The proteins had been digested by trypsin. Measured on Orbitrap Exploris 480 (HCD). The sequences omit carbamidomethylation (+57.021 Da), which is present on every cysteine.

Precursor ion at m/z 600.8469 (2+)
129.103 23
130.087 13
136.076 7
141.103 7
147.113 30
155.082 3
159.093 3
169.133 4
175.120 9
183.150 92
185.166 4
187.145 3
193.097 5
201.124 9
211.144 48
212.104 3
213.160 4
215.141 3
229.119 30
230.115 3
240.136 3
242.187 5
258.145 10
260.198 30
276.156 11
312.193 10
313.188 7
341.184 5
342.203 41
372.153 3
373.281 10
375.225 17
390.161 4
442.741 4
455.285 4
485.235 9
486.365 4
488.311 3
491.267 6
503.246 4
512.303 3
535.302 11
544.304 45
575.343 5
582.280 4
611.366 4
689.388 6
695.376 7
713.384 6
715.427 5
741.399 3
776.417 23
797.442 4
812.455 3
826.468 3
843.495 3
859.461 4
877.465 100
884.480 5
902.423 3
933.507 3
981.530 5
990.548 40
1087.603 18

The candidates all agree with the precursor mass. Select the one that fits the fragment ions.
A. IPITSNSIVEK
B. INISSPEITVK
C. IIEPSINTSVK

A, namely IPITSNSIVEK. In terms of matched b and y ions, the counts are 14 for A, 3 for B and 3 for C.

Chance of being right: 99%
Matched peaks: 129.10: y1-H2O, 130.09: y1-NH3, 147.11: y1, 183.15: a2, 185.17: internal-IV-CO, 187.15: internal-IT-CO, 201.12: internal-SI, 211.14: b2, 213.16: internal-IV, 215.14: internal-IT, 229.12: internal-VE, 258.15: y2-H2O, 276.16: y2, 312.19: internal-PIT, 342.20: internal-IVE, 375.23: y3, 390.16: internal-TSNS, 488.31: y4, 535.30: y10-H2O++, 544.30: y10++, 575.34: y5, 689.39: y6, 695.38: b7-H2O, 713.38: b7, 776.42: y7, 826.47: b8, 859.46: y8-H2O, 877.47: y8, 990.55: y9, 1087.60: y10